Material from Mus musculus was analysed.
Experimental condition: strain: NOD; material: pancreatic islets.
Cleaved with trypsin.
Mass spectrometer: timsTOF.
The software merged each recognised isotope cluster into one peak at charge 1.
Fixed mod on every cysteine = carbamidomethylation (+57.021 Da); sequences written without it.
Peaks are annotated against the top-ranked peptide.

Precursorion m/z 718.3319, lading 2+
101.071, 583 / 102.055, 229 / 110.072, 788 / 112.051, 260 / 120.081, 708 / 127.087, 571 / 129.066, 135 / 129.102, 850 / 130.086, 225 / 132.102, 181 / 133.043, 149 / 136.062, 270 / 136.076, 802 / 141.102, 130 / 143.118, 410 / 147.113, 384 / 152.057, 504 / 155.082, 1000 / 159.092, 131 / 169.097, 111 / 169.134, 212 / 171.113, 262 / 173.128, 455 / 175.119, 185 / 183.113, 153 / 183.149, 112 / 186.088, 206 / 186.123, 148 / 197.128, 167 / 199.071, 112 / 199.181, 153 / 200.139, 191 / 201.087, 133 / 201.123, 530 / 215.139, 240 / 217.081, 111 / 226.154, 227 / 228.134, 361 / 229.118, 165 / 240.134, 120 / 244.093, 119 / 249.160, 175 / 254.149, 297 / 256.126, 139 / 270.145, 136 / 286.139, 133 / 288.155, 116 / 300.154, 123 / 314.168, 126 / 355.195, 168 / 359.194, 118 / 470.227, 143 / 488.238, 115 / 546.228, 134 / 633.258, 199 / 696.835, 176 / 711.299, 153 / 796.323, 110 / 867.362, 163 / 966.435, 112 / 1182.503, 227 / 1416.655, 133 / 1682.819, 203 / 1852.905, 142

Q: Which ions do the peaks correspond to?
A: b2 (155.082), Imm-Y (136.076), Imm-H (110.072), Imm-F (120.081), a2 (127.087), b3 (254.149), a3 (226.154), y11 (1182.503), y6 (633.258), b4 (355.195), y8 (867.362), b5 (470.227), y5 (546.228), internal DVA (286.139), internal DGA (244.093), y9 (966.435), y7 (796.323)

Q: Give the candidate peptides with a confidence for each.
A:
1. GPVTDVAYSHDGAF (90%)

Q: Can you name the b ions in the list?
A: b2, b3, b4 and b5.

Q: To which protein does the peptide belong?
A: WD repeat-containing protein 1 (Wdr1, O88342), residues 490 to 503.